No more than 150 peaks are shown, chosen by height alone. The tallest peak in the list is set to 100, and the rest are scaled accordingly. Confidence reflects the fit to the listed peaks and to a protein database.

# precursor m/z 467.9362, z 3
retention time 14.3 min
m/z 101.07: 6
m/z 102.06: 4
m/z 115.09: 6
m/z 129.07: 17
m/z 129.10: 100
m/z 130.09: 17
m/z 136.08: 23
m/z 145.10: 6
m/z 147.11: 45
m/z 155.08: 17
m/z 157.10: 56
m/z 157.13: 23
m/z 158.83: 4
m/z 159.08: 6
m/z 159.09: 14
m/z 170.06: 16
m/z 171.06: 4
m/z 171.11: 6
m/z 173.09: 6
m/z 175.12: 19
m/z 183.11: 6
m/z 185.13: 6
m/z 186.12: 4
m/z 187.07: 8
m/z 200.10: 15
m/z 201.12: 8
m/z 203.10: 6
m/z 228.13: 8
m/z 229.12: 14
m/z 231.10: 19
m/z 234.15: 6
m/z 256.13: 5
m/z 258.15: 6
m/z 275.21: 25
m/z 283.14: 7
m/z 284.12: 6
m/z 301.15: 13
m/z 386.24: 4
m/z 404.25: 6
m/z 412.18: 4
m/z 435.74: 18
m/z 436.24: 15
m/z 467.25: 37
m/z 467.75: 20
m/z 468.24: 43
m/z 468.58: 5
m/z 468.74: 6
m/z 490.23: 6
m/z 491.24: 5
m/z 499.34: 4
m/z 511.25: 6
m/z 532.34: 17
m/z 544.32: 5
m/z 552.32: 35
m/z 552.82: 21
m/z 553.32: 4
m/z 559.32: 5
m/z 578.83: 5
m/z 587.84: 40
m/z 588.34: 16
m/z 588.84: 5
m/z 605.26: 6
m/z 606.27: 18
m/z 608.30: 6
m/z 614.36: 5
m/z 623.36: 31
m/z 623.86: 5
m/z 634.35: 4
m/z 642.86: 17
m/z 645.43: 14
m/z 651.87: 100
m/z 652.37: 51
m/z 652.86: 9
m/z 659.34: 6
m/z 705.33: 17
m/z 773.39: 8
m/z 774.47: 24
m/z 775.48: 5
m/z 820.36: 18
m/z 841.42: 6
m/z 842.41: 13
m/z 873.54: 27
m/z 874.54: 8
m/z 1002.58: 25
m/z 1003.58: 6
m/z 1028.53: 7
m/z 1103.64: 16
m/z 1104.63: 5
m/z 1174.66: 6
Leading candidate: VGAATEVELKEKK, probability 0.99
Formula: C61H108N16O21
Backbone bonds with an ion: 12 of 12
Precursor neutral mass: 1400.787 Da
Stretches of unproven order: none
Annotated peaks:
* 101.07 = internal GA-CO
* 102.06 = immonium E
* 129.07 = internal GA
* 129.10 = a2
* 130.09 = y1-NH3
* 145.10 = internal AT-CO
* 147.11 = y1
* 155.08 = internal AT-H2O
* 157.10 = b2
* 173.09 = internal AT
* 200.10 = internal GAA
* 201.12 = internal EV-CO
* 203.10 = internal TE-CO
* 228.13 = b3
* 229.12 = internal EV
* 231.10 = internal TE
* 258.15 = internal KE
* 275.21 = y2
* 386.24 = y3-H2O
* 404.25 = y3
* 511.25 = b6-H2O
* 532.34 = y4
* 552.32 = y9^2
* 552.82 = y9^2+i
* 553.32 = y9^2+2i
* 578.83 = y10-H2O^2
* 587.84 = y10^2
* 588.34 = y10^2+i
* 588.84 = y10^2+2i
* 614.36 = y11-H2O^2
* 623.36 = y11^2
* 623.86 = y11^2+i
* 642.86 = y12-H2O^2
* 645.43 = y5
* 651.87 = y12^2
* 652.37 = y12^2+i
* 774.47 = y6
* 775.48 = y6+i
* 873.54 = y7
* 874.54 = y7+i
* 1002.58 = y8
* 1003.58 = y8+i
* 1103.64 = y9
* 1104.63 = y9+i
* 1174.66 = y10

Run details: Sample source (organism): Frankia alni. Conditions of this sample: strain: ACN14a. The digest was prepared with trypsin. The instrument used was Q Exactive HF.